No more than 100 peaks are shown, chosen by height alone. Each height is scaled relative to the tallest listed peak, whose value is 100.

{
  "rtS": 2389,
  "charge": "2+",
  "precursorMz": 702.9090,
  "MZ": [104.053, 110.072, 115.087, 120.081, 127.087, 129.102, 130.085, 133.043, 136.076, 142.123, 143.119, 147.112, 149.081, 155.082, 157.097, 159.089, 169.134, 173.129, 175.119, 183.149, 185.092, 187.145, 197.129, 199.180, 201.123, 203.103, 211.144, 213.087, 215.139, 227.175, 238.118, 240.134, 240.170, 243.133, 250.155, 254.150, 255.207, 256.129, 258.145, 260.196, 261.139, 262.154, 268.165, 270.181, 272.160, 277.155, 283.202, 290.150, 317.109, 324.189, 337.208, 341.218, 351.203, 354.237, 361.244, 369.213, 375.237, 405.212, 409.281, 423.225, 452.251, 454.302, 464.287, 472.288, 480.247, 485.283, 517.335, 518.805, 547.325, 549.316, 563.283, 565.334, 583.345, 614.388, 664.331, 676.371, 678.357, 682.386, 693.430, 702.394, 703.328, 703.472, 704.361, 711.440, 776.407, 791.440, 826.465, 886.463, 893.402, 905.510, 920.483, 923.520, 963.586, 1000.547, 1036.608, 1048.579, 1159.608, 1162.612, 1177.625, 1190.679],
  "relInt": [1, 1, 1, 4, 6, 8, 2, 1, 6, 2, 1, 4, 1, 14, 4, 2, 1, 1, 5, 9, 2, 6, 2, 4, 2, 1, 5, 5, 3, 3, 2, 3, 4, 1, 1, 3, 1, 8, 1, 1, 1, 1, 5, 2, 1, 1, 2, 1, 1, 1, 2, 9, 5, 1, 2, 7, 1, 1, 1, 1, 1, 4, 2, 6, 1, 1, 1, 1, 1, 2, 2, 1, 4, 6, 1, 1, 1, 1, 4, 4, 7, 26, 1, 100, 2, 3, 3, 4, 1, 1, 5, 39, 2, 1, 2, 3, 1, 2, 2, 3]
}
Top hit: ITGPLPDPPGVTLK
Confidence: high
Modified residues: none
Elemental formula: C65H109N15O19
Source protein: phospholipid:diacylglycerol acyltransferase (LOC112275614, A0A2K1L2C7)
Position in protein: 102-115
Stretches of unproven order: I1-T2, G10-V11
Peak labels:
int GP-CO: 127.087
y1-H2O+: 129.102
y1-NH3+: 130.085
y1+: 147.112
int GP: 155.082
int GV: 157.097
int VT-CO: 173.129
int PL-CO: 183.149
int PD-CO: 185.092
a2+: 187.145
b2-H2O+: 197.129
int VT: 201.123
int PL: 211.144
int PD: 213.087
b2+: 215.139
int TGP-H2O: 238.118
int GVT-H2O: 240.134
b3-H2O+: 254.150
int TGP: 256.129
int GVT: 258.145
y2+: 260.196
int GPL: 268.165
b3+: 272.160
a4+: 341.218
b4-H2O+: 351.203
y3+: 361.244
b4+: 369.213
int PLPD: 423.225
int PPGVT: 452.251
b5-H2O+: 464.287
y5+: 517.335
y10++: 518.805
int PDPPGV: 563.283
int PPGVTL: 565.334
y6+: 614.388
b7-H2O+: 676.371
y7-H2O+: 693.430
y7+: 711.440
y8+: 826.465
y9-H2O+: 905.510
y9+: 923.520
y10+: 1036.608
y12+: 1190.679

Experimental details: The study examines the role of acylamino acid-releasing enzymes (AARE), proteases acting on oxidized proteins, in plant ageing in the moss Physcomitrella and in Arabidopsis. Proteomics here covers immunoprecipitations of Citrine-tagged PpAARE isoforms from Physcomitrella protonema to identify the tagged protein and its interaction partners, including other AARE isoforms. Conditions of this sample: organism: Physcomitrella patens. Proteolytic enzyme: trypsin. Mass spectrometer: Q Exactive.